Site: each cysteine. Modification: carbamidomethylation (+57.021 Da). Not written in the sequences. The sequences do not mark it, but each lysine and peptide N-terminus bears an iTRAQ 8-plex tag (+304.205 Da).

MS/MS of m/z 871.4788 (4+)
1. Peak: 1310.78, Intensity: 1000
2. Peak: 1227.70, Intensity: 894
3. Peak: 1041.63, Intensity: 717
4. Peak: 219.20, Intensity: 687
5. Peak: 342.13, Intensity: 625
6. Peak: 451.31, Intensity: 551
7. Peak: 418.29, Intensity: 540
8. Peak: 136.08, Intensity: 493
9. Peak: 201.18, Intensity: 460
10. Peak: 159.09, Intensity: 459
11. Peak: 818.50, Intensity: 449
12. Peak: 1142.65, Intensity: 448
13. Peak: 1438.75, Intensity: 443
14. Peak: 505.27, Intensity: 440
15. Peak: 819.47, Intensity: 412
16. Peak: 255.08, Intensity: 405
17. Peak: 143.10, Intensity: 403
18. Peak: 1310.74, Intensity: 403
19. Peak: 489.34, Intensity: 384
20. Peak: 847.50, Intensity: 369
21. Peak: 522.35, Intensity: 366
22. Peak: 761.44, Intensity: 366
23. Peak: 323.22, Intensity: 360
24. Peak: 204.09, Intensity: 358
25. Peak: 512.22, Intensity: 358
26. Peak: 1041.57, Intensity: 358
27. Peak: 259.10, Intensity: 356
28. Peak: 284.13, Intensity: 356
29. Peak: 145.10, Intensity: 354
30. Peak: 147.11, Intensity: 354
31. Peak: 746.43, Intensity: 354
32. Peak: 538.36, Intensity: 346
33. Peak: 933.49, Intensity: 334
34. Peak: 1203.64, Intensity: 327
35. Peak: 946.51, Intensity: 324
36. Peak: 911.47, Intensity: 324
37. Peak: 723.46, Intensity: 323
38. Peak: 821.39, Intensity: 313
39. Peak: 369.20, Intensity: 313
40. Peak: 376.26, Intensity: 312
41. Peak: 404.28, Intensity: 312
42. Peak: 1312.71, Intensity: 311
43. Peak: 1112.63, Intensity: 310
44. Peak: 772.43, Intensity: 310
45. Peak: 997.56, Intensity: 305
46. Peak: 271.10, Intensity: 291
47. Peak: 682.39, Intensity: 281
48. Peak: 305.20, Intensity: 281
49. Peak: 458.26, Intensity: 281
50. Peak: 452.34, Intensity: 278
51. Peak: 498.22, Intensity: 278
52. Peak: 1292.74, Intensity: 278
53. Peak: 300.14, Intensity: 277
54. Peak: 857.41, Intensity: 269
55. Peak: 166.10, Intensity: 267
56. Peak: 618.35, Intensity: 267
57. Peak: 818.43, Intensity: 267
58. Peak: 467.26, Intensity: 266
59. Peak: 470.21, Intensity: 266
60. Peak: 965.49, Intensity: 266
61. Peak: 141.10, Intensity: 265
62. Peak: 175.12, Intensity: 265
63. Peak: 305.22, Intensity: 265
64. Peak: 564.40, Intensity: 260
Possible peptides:
#1 IASQGGPAQLPDELGVSTFPATPVVQLSAATR - 0.90
Elemental formula: C147[13C]7H252N41[15N]O49; Theoretical neutral mass: 3481.8724 Da; Explained intensity: 19%; Bond coverage: 10 of 31; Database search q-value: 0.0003; Neutral mass: 3481.886 Da
Fragment ions:
- 175.12: y1
- 505.27: y5
- 618.35: y6
- 746.43: y7
- 1142.65: y11
- 1310.74: y13
- 418.29: b1
- 489.34: b2
- 761.44: b5
- 1227.70: b10
- 1292.74: y13-H2O

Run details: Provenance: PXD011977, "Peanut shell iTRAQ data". The sample was obtained from Arachis hypogaea. Digested with trypsin. For these measurements the instrument was TripleTOF 5600.